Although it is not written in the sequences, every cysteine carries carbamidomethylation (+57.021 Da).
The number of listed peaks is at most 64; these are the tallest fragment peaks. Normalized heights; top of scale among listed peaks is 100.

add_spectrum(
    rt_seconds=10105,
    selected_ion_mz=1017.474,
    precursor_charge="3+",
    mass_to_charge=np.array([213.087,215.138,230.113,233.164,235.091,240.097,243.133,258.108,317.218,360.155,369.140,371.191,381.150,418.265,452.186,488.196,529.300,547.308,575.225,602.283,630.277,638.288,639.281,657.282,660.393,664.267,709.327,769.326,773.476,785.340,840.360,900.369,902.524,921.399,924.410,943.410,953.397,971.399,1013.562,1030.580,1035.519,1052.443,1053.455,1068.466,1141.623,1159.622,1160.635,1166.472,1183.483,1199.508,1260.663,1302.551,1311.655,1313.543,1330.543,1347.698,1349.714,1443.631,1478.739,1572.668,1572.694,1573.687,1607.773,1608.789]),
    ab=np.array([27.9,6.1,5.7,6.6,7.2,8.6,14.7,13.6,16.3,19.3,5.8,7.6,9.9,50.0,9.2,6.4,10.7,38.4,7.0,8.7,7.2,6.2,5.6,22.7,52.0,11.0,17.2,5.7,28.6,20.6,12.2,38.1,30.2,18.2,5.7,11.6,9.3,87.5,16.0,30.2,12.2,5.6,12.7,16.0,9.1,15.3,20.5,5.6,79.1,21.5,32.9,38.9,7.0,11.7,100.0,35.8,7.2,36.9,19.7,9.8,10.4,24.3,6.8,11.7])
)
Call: MMSGIHQDAPDFIEMSTEQEILETGIK
Confidence: 0.99
Mods: none | Elemental formula: C130H208N32O46S3 | Monoisotopic mass: 3049.4083 Da
Peak labels: 213.087 -> int(PD); 215.138 -> int(IE-CO); 230.113 -> int(EQ-CO); 235.091 -> a2; 240.097 -> int(EQ-H2O); 243.133 -> int(IE); 258.108 -> int(EQ); 317.218 -> y3; 360.155 -> int(PDF); 371.191 -> int(QEI); 381.150 -> int(HQD); 418.265 -> y4; 452.186 -> int(HQDA); 488.196 -> int(TEQE); 529.300 -> y5-H2O; 547.308 -> y5; 602.283 -> int(PDFIE); 639.281 -> b6-H2O; 657.282 -> b6; 660.393 -> y6; 773.476 -> y7; 785.340 -> b7; 900.369 -> b8; 902.524 -> y8; 943.410 -> a9; 953.397 -> b9-H2O; 971.399 -> b9; 1013.562 -> y9-NH3; 1030.580 -> y9; 1068.466 -> b10; 1141.623 -> y10-H2O; 1159.622 -> y10; 1160.635 -> y10+i; 1166.472 -> b11-NH3; 1183.483 -> b11; 1260.663 -> y11; 1302.551 -> a12; 1313.543 -> b12-NH3; 1330.543 -> b12; 1347.698 -> y12; 1443.631 -> b13; 1478.739 -> y13; 1572.694 -> b14; 1607.773 -> y14; 1608.789 -> y14+i

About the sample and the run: Species of origin: Schistosoma mansoni. The sample: material: male head; time: adult, 45 days after mouse infection; sex: male. Protease used: trypsin.